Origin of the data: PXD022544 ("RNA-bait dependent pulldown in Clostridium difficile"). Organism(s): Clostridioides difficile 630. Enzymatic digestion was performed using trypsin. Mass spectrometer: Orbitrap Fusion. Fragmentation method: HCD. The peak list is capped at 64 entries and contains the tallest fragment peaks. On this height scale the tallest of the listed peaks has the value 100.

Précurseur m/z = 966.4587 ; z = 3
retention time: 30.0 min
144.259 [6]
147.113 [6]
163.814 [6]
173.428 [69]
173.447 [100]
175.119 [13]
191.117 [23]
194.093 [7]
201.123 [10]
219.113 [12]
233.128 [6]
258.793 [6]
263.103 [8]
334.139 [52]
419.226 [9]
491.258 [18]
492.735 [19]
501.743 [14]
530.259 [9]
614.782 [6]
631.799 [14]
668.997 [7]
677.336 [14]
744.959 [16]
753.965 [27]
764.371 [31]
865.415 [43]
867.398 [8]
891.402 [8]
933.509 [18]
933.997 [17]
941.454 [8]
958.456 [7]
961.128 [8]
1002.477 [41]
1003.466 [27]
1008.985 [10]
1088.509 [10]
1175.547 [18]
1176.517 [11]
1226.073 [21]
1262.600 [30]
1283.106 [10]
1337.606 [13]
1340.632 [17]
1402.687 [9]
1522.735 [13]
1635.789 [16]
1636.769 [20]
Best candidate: AFDITFADREGNLANPYHTSWGASTR, probability 99%
PTMs: none | Theoretical neutral mass: 2896.3529 Da | Mass error: +0.5 ppm | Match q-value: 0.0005 | From protein: Proline--tRNA ligase 2 (proS2, Q18CD7) | Protein positions: 244-269 | Species: Clostridioides difficile | Observed mass: 2896.354 Da
Fragment annotation:
334.139 → b3
865.415 → y8
1002.477 → y9
764.371 → y7
1262.600 → y11
191.117 → a2
1226.073 → y22++
492.735 → y9-H2O++
491.258 → y5
1175.547 → y21++
1635.789 → b15
501.743 → y9++
677.336 → y6
631.799 → y11++
1337.606 → b12
175.119 → y1
219.113 → b2
1008.985 → y18++
530.259 → b5-H2O
263.103 → int(FD)